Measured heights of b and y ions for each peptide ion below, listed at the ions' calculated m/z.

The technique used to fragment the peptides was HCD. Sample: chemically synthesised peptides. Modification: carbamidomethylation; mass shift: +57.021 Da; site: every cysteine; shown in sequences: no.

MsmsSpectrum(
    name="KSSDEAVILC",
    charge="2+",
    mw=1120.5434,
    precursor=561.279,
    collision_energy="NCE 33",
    m_z=[179.048, 292.133, 405.217, 418.193, 547.236, 618.273, 717.341, 830.425, 943.509],
    rel=[1000, 380, 20, 20, 20, 50, 170, 150, 40],
    ann=["y1", "y2", "y3", "b4", "b5", "b6", "b7", "b8", "b9"]
)

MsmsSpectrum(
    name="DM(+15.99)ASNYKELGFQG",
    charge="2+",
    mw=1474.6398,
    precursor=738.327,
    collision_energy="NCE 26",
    m_z=[204.098, 263.070, 334.107, 351.166, 408.188, 421.139, 478.195, 521.272, 534.737, 535.182, 563.248, 607.296, 636.782, 650.314, 680.814, 698.245, 700.811, 778.409, 826.340, 941.473, 955.383, 1055.516, 1068.467, 1125.488, 1142.548, 1213.585, 1272.557],
    rel=[750, 1000, 390, 140, 100, 140, 20, 50, 20, 60, 80, 10, 150, 30, 10, 230, 90, 180, 20, 140, 140, 150, 310, 320, 250, 240, 250],
    ann=["y2", "b2", "b3", "y3", "y4", "b4", "b8++", "y5", "b9++", "b5", "b10++", "y11++", "b11++", "y6", "y12++", "b6", "b12++", "y7", "b7", "y8", "b8", "y9", "b9", "b10", "y10", "y11", "b11"]
)

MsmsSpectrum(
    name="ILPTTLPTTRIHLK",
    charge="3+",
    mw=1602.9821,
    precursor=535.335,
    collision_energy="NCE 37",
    m_z=[147.113, 227.175, 260.197, 397.256, 483.298, 510.340, 539.840, 590.364, 640.888, 666.441, 689.414, 767.489, 837.508, 868.536, 965.589, 1078.673, 1179.721, 1280.769],
    rel=[140, 160, 150, 50, 590, 20, 130, 140, 250, 20, 150, 30, 140, 90, 1000, 80, 90, 40],
    ann=["y1", "b2", "y2", "y3", "y8++", "y4", "y9++", "y10++", "y11++", "y5", "y12++", "y6", "b8", "y7", "y8", "y9", "y10", "y11"]
)

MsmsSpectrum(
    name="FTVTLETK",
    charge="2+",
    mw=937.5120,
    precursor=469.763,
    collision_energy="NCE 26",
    m_z=[147.113, 248.160, 249.123, 345.705, 377.203, 490.287, 591.335, 690.403, 791.451],
    rel=[20, 140, 330, 20, 50, 100, 470, 1000, 390],
    ann=["y1", "y2", "b2", "y6++", "y3", "y4", "y5", "y6", "y7"]
)